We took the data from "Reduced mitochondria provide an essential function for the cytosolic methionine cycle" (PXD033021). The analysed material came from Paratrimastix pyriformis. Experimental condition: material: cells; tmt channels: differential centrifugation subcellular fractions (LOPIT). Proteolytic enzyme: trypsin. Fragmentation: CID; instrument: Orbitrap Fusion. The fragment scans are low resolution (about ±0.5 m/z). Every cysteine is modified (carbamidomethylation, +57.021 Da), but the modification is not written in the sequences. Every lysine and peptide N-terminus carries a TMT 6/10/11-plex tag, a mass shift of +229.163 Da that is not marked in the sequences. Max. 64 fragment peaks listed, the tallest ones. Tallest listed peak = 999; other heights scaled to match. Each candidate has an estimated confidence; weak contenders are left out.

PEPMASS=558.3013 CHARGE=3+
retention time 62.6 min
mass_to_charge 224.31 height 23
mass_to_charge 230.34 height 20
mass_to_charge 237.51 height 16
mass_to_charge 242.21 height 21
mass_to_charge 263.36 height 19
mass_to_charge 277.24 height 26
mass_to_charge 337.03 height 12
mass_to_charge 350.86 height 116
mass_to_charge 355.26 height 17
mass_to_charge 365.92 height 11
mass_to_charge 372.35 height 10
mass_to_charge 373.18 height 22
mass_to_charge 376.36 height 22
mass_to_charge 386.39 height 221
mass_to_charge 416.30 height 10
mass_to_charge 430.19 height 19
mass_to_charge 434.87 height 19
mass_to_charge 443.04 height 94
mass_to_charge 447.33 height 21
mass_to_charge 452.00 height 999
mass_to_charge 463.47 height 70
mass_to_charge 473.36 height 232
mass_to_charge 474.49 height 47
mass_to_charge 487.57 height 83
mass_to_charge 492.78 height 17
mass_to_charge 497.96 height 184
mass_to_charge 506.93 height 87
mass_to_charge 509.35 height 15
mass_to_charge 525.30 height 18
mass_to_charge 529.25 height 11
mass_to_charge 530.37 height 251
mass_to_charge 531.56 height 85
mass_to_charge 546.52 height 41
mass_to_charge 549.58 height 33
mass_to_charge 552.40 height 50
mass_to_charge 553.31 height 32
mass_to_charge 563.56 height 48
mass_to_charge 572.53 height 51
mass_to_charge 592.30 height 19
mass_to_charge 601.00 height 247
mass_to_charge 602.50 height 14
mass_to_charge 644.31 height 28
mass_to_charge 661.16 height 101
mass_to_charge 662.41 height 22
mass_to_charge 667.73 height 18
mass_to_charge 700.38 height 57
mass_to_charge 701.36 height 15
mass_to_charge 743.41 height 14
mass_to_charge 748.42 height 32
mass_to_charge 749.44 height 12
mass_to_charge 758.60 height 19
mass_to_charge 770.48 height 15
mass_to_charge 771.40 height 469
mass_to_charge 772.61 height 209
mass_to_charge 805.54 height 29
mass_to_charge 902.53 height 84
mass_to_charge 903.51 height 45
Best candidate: EGHFAPGSMGPK
Chance of being right: 99%
PTMs: only the fixed ones
Molecular formula: C69[13C]8H119N17[15N]2O20S
Mass error: +0.7 ppm
Matched intensity: 77%
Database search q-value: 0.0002
Protein match: Carbamate kinase (PAPYR_6208, A0ABQ8UFR7)
Location: 271-282
Organism: Paratrimastix pyriformis
Precursor neutral mass: 1671.882 Da
Residues whose order the peaks leave open: E1-H3
Peak labels: {"452.00": "y7 2+", "771.40": "b5", "530.37": "y3", "601.00": "b10 2+", "473.36": "y2", "386.39": "b5 2+", "497.96": "b8-H2O 2+", "350.86": "b4 2+", "506.93": "b8 2+", "531.56": "y3 13C", "902.53": "y7", "487.57": "y8 2+", "463.47": "b7 2+", "700.38": "b4", "572.53": "b9 2+", "474.49": "y2 13C", "903.51": "y7 13C", "748.42": "y5", "805.54": "y6", "644.31": "y4-NH3", "277.24": "b3 2+", "376.36": "y1", "701.36": "b4 13C", "749.44": "y5 13C"}